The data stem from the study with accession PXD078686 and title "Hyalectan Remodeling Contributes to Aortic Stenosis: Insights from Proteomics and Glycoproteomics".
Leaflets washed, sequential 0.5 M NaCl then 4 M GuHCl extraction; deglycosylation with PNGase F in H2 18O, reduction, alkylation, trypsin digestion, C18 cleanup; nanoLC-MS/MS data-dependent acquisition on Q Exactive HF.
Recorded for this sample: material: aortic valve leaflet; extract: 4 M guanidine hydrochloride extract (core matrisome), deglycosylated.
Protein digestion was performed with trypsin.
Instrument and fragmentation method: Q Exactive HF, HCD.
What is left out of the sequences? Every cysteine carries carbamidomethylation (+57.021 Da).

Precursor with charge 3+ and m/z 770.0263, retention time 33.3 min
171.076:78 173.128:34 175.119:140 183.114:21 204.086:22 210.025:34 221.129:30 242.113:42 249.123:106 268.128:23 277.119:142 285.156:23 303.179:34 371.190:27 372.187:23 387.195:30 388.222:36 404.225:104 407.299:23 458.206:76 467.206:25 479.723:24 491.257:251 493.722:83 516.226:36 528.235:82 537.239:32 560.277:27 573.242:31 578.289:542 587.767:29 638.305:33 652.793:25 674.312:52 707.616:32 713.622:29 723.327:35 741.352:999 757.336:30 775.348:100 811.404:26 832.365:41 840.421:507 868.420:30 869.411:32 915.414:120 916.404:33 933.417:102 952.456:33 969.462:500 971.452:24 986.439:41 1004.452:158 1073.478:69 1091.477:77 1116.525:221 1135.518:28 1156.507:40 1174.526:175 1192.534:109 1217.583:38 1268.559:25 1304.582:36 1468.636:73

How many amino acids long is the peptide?
It has 21 residues.

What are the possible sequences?
  KEEEGTTGTASTFEVYSSTQR (confident)

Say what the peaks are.
y1+ at 175.119; y2+ at 303.179; y3+ at 404.225; y4+ at 491.257; y5+ at 578.289; y6+ at 741.352; y7+ at 840.421; y8+ at 969.462; y9+ at 1116.525; y10+ at 1217.583; y16++ at 868.420; b3+ at 387.195; b4+ at 516.226; b5+ at 573.242; b7+ at 775.348; b8+ at 832.365; b9+ at 933.417; b9++ at 467.206; b10+ at 1004.452; b11+ at 1091.477; b12+ at 1192.534; b14+ at 1468.636; y5-H2O+ at 560.277; b7-H2O+ at 757.336; b9-H2O+ at 915.414; b9-NH3+ at 916.404; b9-H2O++ at 458.206; b10-H2O+ at 986.439; b10-H2O++ at 493.722; b11-H2O+ at 1073.478; b11-H2O++ at 537.239; b12-H2O+ at 1174.526; b12-H2O++ at 587.767; int TF-CO at 221.129; int TF at 249.123; int FE at 277.119

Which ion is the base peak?
Ion: y6+. m/z: 741.352. Corresponds to the last 6 residues (YSSTQR), charge 1+.

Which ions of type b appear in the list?
b3, b4, b5, b7, b8, b9, b10, b11, b12 and b14.

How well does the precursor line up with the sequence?
Computed m/z 770.0240, giving +2.9 ppm error.